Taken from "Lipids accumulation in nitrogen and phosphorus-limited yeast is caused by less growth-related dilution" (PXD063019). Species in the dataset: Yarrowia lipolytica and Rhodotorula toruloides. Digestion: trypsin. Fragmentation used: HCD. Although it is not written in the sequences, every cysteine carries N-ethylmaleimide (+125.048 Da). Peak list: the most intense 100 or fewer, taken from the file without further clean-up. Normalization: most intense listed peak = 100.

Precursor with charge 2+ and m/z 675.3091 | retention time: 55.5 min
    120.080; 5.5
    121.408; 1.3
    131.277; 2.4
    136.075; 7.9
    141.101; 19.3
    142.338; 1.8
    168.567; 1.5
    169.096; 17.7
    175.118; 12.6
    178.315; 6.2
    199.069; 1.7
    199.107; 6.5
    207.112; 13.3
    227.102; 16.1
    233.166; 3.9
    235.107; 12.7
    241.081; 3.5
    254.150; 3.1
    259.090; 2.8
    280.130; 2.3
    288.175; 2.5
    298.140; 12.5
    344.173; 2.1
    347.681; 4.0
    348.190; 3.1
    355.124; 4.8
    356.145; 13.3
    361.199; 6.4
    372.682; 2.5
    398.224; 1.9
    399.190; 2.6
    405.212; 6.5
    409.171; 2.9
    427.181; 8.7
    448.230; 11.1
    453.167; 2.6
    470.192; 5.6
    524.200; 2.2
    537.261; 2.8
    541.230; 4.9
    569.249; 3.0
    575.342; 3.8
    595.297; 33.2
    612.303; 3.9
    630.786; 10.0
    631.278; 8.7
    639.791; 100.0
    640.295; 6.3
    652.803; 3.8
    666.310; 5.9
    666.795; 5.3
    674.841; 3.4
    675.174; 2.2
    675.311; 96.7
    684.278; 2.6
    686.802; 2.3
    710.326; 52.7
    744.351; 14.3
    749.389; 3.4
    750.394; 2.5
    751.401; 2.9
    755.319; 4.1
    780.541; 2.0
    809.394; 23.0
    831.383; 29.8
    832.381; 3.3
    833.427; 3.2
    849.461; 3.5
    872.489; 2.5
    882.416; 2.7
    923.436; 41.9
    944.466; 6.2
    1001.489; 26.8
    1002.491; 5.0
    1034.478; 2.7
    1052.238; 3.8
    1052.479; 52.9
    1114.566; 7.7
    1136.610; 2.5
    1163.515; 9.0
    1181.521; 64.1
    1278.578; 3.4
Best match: APEENVDFSWR, confident
Modified residues: none; Calculated mass: 1348.6048 Da; Mass error: -0.8 ppm; Share of listed intensity explained: 77%; Cleavages seen: 10 of 10; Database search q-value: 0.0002; Organism: Rhodotorula toruloides; Measured neutral mass: 1348.604 Da; Residues whose order the peaks leave open: none
Assignments:
mz,ion
175.118,y1+
361.199,y2+
448.230,y3+
595.297,y4+
710.326,y5+
809.394,y6+
923.436,y7+
1052.479,y8+
1181.521,y9+
1278.578,y10+
639.791,y10++
169.096,b2+
298.140,b3+
427.181,b4+
541.230,b5+
755.319,b7+
344.173,y2-NH3+
1034.478,y8-H2O+
1163.515,y9-H2O+
630.786,y10-H2O++
631.278,y10-NH3++
280.130,b3-H2O+
409.171,b4-H2O+
524.200,b5-NH3+
141.101,a2+
399.190,a4+
666.310,prec-H2O++
666.795,prec-NH3++
675.311,prec++
199.107,internal PE-CO
207.112,internal FS-CO
227.102,internal PE
235.107,internal FS
356.145,internal PEE
470.192,internal PEEN
120.080,immonium F
640.295,y10++ M+1